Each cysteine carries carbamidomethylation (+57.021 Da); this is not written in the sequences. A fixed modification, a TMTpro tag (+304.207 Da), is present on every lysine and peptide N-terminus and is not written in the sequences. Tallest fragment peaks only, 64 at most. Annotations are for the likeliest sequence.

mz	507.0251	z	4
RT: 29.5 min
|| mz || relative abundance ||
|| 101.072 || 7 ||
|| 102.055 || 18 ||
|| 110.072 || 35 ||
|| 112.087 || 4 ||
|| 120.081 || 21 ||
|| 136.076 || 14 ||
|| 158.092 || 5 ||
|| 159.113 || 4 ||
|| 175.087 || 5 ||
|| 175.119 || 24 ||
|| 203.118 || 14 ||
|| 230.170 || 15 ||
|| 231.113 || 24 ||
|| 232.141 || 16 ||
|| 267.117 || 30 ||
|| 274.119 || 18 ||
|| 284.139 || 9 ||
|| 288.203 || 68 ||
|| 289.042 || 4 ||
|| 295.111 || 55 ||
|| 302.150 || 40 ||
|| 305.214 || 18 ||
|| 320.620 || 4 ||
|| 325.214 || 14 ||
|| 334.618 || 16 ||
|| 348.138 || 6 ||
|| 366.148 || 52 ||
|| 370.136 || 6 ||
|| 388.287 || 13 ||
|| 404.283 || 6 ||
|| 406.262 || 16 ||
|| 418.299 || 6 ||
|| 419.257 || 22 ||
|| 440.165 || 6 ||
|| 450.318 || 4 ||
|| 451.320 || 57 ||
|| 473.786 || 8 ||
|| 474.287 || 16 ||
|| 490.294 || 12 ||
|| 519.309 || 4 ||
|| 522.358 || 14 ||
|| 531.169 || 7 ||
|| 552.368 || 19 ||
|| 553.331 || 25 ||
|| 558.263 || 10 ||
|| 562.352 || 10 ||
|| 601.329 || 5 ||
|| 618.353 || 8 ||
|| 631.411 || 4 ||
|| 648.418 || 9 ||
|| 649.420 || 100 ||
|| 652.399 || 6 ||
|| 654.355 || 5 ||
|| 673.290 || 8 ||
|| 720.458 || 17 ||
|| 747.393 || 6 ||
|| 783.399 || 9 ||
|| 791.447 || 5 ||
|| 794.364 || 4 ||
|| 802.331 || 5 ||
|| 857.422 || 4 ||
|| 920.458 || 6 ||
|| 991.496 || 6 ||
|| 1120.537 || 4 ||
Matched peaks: [(101.072, "imm Q"), (102.055, "imm E"), (110.072, "imm H"), (112.087, "imm R-NH3"), (158.092, "y1-NH3+"), (175.119, "y1+"), (288.203, "y2+"), (305.214, "whole tag"), (419.257, "b1+"), (490.294, "b2+"), (601.329, "y5+"), (618.353, "b3+"), (747.393, "b4+")]
Assignment: NAQEAHEAIRPTDIR [99%]
Chemical formula: C79[13C]7H142N26[15N]2O28
Bonds covered: 7 of 14
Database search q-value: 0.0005
Measured neutral mass: 2024.071 Da
Stretches of unproven order: A5-R10, P11-D13

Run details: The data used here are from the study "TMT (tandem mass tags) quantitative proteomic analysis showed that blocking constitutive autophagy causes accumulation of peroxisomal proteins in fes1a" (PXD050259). The biological source of the sample is Arabidopsis thaliana. Sample details: material: seedlings; medium: MS solid medium. The digest was prepared with trypsin. Setup: Q Exactive HF, HCD.